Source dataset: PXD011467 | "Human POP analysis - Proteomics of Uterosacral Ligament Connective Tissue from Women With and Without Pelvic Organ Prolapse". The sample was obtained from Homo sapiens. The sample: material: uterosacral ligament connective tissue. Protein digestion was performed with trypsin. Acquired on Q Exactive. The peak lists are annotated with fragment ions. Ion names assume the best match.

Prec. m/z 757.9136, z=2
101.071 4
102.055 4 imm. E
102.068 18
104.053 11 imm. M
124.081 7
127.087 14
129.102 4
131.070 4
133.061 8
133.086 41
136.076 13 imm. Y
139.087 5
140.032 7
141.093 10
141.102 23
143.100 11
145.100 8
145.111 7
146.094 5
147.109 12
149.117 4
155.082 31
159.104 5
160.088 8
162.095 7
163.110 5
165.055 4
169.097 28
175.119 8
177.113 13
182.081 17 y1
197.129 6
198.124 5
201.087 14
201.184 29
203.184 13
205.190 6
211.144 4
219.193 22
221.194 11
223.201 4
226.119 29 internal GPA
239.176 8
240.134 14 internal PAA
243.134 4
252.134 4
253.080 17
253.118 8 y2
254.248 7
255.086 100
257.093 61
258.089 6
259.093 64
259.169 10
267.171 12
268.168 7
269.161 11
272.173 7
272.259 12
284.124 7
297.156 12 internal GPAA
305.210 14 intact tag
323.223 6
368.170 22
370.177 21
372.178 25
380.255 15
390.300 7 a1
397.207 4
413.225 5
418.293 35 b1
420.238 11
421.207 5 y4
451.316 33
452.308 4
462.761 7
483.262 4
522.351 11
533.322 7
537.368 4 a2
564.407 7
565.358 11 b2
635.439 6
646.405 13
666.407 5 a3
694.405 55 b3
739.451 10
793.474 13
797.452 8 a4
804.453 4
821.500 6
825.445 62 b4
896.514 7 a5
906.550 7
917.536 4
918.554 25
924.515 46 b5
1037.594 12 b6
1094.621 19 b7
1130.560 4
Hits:
  (+304.21)-LFEMVLGPAAY: 0.99
Mods: an iTRAQ 8-plex tag on the N-terminus
Chemical formula: C65[13C]7H111N14[15N]O18S
Explained intensity: 28%
Bonds covered: 9 of 10
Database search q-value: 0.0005
Protein match: MICOS complex subunit MIC60 (IMMT, Q16891)
Position in protein: 85-95
Protein's organism: Homo sapiens
Order not shown by the fragments: P8-A9